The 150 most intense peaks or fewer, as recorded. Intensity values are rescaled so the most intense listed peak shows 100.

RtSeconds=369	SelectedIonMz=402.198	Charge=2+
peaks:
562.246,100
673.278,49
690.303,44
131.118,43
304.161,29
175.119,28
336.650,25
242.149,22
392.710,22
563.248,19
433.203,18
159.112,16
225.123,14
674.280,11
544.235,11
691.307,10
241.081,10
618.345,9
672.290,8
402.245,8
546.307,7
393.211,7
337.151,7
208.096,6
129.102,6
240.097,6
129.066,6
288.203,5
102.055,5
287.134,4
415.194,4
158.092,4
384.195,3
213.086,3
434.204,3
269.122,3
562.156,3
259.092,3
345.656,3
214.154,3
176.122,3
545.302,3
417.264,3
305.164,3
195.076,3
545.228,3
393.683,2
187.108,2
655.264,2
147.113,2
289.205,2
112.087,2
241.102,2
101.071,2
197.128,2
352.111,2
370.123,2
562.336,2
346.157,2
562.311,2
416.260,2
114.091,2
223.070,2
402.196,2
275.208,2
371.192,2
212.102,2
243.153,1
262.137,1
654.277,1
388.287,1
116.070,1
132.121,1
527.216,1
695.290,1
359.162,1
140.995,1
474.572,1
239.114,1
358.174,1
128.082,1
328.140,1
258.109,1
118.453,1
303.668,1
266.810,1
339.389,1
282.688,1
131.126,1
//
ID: AAVEEER (0.80); alternatively other (0.20)
Ions assigned: 175.119 y1 +R, 304.161 y2 +E, 433.203 y3 +E, 562.246 y4 +E, 242.149 b3 +AAV, 371.192 b4 +E, 158.092 y1-NH3, 287.134 y2-NH3, 415.194 y3-H2O, 544.235 y4-H2O, 214.154 a3, 393.683 precursor-NH3(2+), 402.196 precursor(2+), 102.055 E immonium, 112.087 R-NH3 immonium, 176.122 y1 M+1, 243.153 b3 M+1, 305.164 y2 M+1, 434.204 y3 M+1, 563.248 y4 M+1

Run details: Sample source (organism): Marchantia polymorpha. Recorded for this sample: run type: fraction series; material: thallus with rhizoids; pooled conditions: Tak-1, Tak-2, Mpfer-1, Mpmri-1; extract: strong cation exchange fractionation; fraction: SCX fraction 5. Enzymatic digestion was performed using trypsin. Instrument: Q Exactive Plus (fragmentation by HCD).